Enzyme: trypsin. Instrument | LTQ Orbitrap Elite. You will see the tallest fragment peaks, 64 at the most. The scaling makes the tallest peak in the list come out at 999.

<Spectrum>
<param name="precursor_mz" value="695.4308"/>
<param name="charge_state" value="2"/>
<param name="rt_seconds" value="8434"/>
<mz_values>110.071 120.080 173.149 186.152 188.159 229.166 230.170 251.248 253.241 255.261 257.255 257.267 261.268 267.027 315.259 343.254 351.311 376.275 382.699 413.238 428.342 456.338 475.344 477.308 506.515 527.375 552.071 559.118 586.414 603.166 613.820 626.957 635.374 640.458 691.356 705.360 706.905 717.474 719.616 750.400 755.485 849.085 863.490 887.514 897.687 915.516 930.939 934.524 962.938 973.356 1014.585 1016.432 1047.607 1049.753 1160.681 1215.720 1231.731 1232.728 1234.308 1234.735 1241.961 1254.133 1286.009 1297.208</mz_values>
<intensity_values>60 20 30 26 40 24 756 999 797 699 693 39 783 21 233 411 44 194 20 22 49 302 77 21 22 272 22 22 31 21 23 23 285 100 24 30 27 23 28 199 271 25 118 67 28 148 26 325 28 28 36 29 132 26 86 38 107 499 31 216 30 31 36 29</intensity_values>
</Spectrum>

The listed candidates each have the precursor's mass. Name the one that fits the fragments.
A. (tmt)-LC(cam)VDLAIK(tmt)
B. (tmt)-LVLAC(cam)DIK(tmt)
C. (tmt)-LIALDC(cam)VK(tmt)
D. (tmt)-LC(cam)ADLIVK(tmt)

Pick C, (tmt)-LIALDC(cam)VK(tmt).

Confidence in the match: 0.99
What each peak is: 230.17: cleaved tag, 343.25: b1, 934.52: y6, 456.34: b2, 635.37: y3, 527.38: b3, 755.49: b5, 315.26: a1, 750.40: y4, 376.28: y1, 915.52: b6, 1047.61: y7, 863.49: y5, 640.46: b4, 475.34: y2, 428.34: a2, 1014.59: b7, 413.24: internal IALD